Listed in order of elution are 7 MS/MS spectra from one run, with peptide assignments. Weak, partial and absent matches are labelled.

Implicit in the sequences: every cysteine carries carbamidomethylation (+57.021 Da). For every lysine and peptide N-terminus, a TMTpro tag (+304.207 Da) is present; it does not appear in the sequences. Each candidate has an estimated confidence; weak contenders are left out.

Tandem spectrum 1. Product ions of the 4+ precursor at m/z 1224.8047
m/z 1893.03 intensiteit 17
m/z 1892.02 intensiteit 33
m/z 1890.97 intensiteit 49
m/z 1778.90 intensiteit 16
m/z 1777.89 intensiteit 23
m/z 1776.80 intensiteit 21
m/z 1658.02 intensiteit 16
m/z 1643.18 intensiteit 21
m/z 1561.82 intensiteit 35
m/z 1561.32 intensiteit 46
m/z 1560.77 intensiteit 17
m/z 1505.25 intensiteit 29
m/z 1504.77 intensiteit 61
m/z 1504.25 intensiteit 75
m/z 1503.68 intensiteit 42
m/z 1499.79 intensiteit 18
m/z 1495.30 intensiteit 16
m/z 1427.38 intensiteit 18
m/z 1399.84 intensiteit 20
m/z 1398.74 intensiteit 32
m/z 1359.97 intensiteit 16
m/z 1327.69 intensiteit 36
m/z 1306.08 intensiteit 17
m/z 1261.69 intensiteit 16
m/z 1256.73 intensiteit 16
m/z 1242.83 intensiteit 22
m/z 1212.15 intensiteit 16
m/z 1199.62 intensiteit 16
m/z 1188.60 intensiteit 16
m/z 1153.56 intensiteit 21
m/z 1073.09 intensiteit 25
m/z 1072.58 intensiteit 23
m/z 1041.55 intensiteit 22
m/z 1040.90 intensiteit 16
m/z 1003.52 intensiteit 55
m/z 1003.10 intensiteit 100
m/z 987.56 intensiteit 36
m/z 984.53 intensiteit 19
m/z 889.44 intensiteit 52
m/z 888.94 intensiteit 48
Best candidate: WESNYNTQATNYNPGDQSTDYGIFQINSHYWCNN[Deamidated]GK
Reliability: very low
Lower-ranked matches: WESNYNTQATNYNPGDQSTDYGIFQINSHYWCN[Deamidated]NGK - very low; WESNYNTQATNYNPGDQSTDYGIFQIN[Deamidated]SHYWCNNGK - very low; WESNYNTQATNYNPGDQSTDYGIFQ[Deamidated]INSHYWCNNGK - very low
The fragments leave the site open.
Fragment ions under the best match: 888.94 [b12++], 984.53 [b5], 1003.10 [y23+++], 1040.90 [y24+++], 1153.56 [y16++], 1199.62 [b7], 1261.69 [y18++], 1327.69 [b8], 1398.74 [b9], 1399.84 [b9 M+1], 1499.79 [b10], 1503.68 [y23++], 1560.77 [y24++], 1776.80 [b12], 1777.89 [b12 M+1], 1890.97 [b13], 1892.02 [b13 M+1]

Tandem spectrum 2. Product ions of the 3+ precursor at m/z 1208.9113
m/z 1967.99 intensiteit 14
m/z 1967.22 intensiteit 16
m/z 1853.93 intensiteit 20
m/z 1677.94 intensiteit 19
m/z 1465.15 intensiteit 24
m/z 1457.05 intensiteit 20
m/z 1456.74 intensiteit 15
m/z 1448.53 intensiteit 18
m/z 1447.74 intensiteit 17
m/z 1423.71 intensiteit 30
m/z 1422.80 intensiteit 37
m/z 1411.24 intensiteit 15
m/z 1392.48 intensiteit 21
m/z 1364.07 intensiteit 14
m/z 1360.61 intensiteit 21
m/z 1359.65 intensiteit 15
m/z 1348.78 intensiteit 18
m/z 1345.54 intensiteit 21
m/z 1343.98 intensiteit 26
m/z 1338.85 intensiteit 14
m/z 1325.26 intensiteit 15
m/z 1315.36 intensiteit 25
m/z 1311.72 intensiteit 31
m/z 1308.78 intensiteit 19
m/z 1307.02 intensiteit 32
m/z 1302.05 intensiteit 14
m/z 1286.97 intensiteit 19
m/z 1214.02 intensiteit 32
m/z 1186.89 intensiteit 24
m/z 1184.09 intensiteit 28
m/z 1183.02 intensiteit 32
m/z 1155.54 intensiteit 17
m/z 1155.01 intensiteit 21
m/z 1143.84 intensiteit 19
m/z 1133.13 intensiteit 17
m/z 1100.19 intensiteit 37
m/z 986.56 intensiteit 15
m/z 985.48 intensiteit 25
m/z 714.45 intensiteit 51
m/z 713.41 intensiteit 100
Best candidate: STCSGDSGGPLVCDGVLQGITSWGSQPCALPR via the M+1 peak
Reliability: very low
Lower-ranked matches: STCSGDSGGPLVCDGVLQGITSWGSQ[Deamidated]PCALPR - very low; STCSGDSGGPLVCDGVLQ[Deamidated]GITSWGSQPCALPR - very low
Fragment ions under the best match: 713.41 [y6], 714.45 [y6 M+1], 985.48 [y9], 986.56 [y9 M+1], 1133.13 [b20++], 1348.78 [b24++], 1359.65 [y12], 1392.48 [b25++], 1422.80 [b12], 1423.71 [b12 M+1], 1853.93 [b16]

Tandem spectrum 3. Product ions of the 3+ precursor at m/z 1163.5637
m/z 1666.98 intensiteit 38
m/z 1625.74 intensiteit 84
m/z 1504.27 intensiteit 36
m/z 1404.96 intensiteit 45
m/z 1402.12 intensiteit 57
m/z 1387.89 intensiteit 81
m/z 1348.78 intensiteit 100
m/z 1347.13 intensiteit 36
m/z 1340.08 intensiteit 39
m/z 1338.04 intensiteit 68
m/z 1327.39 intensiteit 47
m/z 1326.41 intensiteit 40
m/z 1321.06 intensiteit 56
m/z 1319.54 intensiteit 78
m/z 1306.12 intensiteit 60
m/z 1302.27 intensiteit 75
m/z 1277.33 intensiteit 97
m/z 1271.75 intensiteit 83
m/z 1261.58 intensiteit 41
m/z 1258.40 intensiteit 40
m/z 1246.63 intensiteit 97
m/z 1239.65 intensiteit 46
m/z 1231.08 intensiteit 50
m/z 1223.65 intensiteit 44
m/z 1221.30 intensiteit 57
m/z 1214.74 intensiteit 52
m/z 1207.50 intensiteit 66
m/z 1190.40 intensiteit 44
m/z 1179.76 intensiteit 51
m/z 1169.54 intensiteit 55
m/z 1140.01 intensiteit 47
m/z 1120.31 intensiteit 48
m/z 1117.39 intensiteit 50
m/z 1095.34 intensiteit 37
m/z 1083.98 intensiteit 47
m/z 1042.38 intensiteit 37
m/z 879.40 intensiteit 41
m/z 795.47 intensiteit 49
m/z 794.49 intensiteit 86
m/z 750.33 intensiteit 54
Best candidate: ESSWPQGFGQLTQLGMEQ[Deamidated]HYELGEYIR
Reliability: low
Lower-ranked matches: ESSWPQGFGQLTQ[Deamidated]LGMEQHYELGEYIR - very low; ESSWPQGFGQ[Deamidated]LTQLGMEQHYELGEYIR - very low; ESSWPQ[Deamidated]GFGQLTQLGMEQHYELGEYIR - very low
The fragments leave the site open.
Fragment ions under the best match: 750.33 [y6], 794.49 [b4], 795.47 [b4 M+1], 879.40 [y7], 1042.38 [y8], 1179.76 [y9], 1207.50 [y20++], 1223.65 [b8], 1625.74 [y13]

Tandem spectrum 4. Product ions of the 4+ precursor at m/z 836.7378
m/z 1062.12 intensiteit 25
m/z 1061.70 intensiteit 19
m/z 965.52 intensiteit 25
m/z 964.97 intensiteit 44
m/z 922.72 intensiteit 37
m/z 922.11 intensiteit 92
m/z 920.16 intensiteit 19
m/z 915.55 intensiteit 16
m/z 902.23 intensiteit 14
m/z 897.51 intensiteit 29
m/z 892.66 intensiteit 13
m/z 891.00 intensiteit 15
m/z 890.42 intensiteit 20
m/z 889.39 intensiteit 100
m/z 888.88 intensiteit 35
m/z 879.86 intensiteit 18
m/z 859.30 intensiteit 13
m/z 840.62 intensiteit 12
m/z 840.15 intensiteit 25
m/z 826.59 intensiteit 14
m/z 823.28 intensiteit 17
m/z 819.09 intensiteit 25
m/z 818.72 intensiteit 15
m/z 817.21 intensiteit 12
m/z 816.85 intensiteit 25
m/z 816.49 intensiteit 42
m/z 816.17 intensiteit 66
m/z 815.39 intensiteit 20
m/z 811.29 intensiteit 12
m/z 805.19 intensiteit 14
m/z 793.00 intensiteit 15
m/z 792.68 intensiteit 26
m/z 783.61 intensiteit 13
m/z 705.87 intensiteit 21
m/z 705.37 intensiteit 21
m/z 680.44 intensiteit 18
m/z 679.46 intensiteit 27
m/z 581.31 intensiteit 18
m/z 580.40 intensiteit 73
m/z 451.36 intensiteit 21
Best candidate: ATKEQLKGVMDNFAAFVEK via the M+1 peak
Reliability: high
Lower-ranked matches: n/a
Fragment ions: 451.36 [y1], 580.40 [y2], 581.31 [y2 M+1], 679.46 [y3], 792.68 [b13+++], 816.49 [y12++], 826.59 [y4], 888.88 [b16+++], 892.66 [b3-NH3], 897.51 [y5], 922.11 [b17+++], 964.97 [b18+++]

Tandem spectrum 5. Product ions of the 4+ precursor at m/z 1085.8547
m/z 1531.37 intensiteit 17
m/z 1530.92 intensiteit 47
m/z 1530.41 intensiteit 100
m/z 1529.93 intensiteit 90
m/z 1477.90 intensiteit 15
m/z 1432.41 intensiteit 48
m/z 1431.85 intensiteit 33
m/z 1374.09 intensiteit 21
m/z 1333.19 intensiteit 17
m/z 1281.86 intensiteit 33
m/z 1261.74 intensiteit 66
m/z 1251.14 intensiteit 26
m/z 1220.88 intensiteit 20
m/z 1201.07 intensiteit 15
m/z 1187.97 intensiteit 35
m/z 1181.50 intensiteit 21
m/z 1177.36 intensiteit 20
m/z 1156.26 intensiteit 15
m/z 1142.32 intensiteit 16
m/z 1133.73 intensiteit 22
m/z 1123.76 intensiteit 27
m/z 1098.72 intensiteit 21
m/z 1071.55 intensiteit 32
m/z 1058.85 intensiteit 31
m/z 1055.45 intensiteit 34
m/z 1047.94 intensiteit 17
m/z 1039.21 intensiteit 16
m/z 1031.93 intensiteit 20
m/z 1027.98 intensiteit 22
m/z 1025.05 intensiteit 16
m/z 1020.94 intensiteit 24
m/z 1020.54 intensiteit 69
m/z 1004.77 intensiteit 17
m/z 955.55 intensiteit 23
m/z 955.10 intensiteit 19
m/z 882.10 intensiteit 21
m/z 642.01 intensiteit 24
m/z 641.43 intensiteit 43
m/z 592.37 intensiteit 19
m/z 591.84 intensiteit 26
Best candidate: unidentified

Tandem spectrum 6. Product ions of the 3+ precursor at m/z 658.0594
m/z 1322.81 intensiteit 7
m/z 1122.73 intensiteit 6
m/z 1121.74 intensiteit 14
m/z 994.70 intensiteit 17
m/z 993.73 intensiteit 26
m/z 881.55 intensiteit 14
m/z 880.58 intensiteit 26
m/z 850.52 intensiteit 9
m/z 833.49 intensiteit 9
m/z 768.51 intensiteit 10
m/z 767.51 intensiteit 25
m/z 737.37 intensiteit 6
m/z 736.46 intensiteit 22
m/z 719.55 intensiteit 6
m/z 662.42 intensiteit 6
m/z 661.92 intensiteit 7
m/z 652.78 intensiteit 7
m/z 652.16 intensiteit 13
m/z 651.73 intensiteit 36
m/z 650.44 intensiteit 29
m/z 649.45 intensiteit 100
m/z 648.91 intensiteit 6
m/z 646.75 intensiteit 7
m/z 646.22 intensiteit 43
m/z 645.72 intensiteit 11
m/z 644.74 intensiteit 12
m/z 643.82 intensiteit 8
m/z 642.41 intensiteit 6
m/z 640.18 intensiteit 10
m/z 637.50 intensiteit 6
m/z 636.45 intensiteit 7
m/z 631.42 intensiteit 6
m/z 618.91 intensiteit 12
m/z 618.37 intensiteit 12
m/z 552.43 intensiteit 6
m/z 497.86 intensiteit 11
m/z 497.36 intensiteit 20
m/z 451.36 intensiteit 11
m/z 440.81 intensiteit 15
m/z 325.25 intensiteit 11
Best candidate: FLAMLLQNSPTK via the M+1 peak
Reliability: very high
Lower-ranked matches: n/a
Fragment ions: 325.25 [y3++], 440.81 [b5++], 451.36 [y1], 497.36 [b6++], 552.43 [y2], 618.37 [b8++ or b3-H2O], 631.42 [y3-H2O], 636.45 [b3], 649.45 [y3], 650.44 [y3 M+1], 651.73 [parent-H2O+++], 661.92 [b9++], 719.55 [y4-NH3], 736.46 [y4], 737.37 [y4 M+1], 767.51 [b4], 768.51 [b4 M+1], 833.49 [y5-NH3], 850.52 [y5], 880.58 [b5], 881.55 [b5 M+1], 993.73 [b6], 994.70 [b6 M+1], 1121.74 [b7], 1122.73 [b7 M+1], 1322.81 [b9]

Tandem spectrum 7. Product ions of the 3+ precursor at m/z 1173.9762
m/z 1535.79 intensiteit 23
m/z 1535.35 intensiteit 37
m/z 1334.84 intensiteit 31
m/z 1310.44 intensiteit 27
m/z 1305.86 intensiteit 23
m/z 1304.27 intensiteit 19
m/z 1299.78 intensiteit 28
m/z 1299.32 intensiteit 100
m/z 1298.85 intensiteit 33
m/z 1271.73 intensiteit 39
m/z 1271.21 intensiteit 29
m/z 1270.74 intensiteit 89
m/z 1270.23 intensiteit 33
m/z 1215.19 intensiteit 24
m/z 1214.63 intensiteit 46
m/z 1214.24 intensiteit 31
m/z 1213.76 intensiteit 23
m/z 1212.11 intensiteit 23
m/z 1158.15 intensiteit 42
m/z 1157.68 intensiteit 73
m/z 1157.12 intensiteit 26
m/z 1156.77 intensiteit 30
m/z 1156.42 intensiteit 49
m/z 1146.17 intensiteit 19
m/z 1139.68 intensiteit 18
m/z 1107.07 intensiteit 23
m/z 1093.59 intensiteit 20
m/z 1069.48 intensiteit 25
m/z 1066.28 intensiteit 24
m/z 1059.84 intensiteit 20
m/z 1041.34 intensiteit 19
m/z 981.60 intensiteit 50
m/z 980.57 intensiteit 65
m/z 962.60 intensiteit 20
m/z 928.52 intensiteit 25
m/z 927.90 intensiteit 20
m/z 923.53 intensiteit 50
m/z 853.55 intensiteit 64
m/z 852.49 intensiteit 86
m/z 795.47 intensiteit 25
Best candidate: AETNMAFSPFSIASLLTQVLLGAGENTK via the M+1 peak
Reliability: low
Lower-ranked matches: AETNMAFSPFSIASLLTQ[Deamidated]VLLGAGENTK - very low
Fragment ions under the best match: 795.47 [y4], 852.49 [y5], 923.53 [y6], 962.60 [y7-H2O], 980.57 [y7], 981.60 [y7 M+1], 1069.48 [b7], 1093.59 [y8], 1157.12 [b19++], 1213.76 [b20++], 1270.23 [b21++], 1298.85 [b22++], 1299.32 [y22++], 1305.86 [y10]

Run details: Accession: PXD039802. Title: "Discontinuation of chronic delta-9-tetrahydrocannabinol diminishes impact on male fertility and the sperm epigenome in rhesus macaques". Organism of origin: Macaca mulatta. The sample: run type: fraction series; material: seminal fluid; mixed conditions: pre-THC, moderate THC, heavy THC and post-discontinuation samples plus pooled reference. The peptides come from proteins digested with trypsin. The instrument was Orbitrap Fusion. Fragment m/z values are accurate only to about 0.5.